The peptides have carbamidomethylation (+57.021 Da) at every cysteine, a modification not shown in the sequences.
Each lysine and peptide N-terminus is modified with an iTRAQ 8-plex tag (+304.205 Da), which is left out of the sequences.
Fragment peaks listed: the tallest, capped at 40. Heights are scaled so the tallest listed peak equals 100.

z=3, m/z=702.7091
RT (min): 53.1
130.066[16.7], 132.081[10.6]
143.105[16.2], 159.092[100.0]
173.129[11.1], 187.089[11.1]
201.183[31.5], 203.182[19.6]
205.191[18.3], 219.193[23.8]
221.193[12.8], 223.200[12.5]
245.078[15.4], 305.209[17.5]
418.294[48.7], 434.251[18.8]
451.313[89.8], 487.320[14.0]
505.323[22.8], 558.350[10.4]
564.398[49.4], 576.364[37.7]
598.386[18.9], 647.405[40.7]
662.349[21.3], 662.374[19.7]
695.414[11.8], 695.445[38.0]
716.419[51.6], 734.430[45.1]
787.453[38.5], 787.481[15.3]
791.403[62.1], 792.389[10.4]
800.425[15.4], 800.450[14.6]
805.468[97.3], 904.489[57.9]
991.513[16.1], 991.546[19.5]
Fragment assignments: 451.313 (y1) | 791.403 (b4) | 904.489 (b5) | 662.374 (b3) | 598.386 (y2) | 434.251 (b1) | 305.209 (whole tag) | 800.450 (y4) | 695.414 (y3-H2O)
Likeliest peptide: ELDELMASLSDFK
Conf.: 0.99
Mods: only the fixed ones | Molecular formula: C79[13C]14H152N20[15N]2O30S | Monoisotopic mass: 2105.1176 Da | Precursor error: -5.7 ppm | Organism: Felis catus | Residues whose order the peaks leave open: L2-D3, M6-L9, S10-D11
Probable co-eluting peptide: LSAASAWLEDEGFGATTVMLK/4 at m/z 702.13, with 505.323 (b2) | 564.398 (y2) | 576.364 (b3) | 647.405 (b4) | 695.445 (y3) | 734.430 (b5) | 805.468 (b6) | 991.546 (b7)

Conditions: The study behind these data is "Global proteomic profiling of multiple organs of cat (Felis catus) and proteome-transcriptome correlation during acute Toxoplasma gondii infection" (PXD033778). Biological source: Felis catus. Digestion enzyme: trypsin. Which instrument? TripleTOF 5600.